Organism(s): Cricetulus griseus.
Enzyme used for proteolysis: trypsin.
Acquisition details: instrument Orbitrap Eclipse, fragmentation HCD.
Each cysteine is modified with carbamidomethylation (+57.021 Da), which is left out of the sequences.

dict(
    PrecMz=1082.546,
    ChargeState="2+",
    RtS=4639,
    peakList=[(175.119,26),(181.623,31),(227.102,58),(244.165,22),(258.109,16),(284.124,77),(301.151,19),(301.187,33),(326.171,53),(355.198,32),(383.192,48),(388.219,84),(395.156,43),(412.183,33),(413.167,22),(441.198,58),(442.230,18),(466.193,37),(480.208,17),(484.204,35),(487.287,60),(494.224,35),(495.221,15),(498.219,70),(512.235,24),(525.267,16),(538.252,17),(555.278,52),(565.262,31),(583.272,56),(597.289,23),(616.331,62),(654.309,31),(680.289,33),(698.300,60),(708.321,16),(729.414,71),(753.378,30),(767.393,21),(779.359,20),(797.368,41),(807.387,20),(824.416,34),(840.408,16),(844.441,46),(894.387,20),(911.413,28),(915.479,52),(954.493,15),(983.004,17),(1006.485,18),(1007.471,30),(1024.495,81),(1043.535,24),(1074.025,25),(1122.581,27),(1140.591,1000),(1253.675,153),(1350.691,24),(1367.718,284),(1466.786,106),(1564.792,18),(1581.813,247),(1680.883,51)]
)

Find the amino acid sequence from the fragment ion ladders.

For the precursor at m/z 1082.546 in charge state 2+, the neutral mass is 2163.077 Da.

y fragments, read from the C-terminus, starting with one water and one proton (19.018):
y2 244.165: +225.147 = tentatively K + P, order unknown
y3 301.187: +57.022 = G
y4 388.219: +87.032 = S
y5 487.287: +99.068 = V
y6 616.331: +129.044 = E
y7 729.414: +113.083 = L/I
y8 844.441: +115.027 = D
y9 915.479: +71.038 = A
y10 1043.535: +128.056 = Q
y11 1140.591: +97.056 = P
y12 1253.675: +113.084 = L/I
y13 1367.718: +114.043 = N
y14 1466.786: +99.068 = V
y15 1581.813: +115.027 = D
y16 1680.883: +99.070 = V
How far from the last y ion to MH+? 483.20 = residues left unassigned

We read the b series from the N-terminus, starting from a proton (1.007):
b? 258.109: +257.102 = tentatively A + W, or C(+57.02) + P, or E + Q, order unknown
b? 484.204: +226.095 = tentatively E + P, order unknown
b? 583.272: +99.068 = V
b? 698.300: +115.028 = D
b? 797.368: +99.068 = V
b? 911.413: +114.045 = N
b? 1024.495: +113.082 = L/I

These singly charged ions give only part of the sequence: {257.102}{226.095}VDVNLPQADLEVSG{225.147}. L = Leu or Ile.

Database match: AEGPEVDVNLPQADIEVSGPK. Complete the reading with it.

257.102 = AEG (calculated 257.101)
226.095 = PE (calculated 226.095)
225.147 = PK (calculated 225.148)
Its calculated mass is 2163.070 Da, and the precursor gives 2163.077.

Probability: 99%
Marked peaks:
mz,ion
227.102,internal PE
244.165,y2
258.109,b3
284.124,internal EGP
301.187,y3
326.171,internal PEV
383.192,internal GPEV
388.219,y4
412.183,internal PQAD
413.167,internal EGPE
441.198,internal PEVD
442.230,internal DVNL
466.193,b5-H2O
484.204,b5
487.287,y5
525.267,internal PQADI
555.278,a6
565.262,b6-H2O
583.272,b6
616.331,y6
654.309,internal PEVDVN
680.289,b7-H2O
698.300,b7
729.414,y7
779.359,b8-H2O
797.368,b8
844.441,y8
894.387,b9-NH3
911.413,b9
915.479,y9
1006.485,b10-H2O
1007.471,b10-NH3
1024.495,b10
1043.535,y10
1074.025,parent-NH3^2+
1122.581,y11-H2O
1140.591,y11
1253.675,y12
1350.691,y13-NH3
1367.718,y13
1466.786,y14
1564.792,y15-NH3
1581.813,y15
1680.883,y16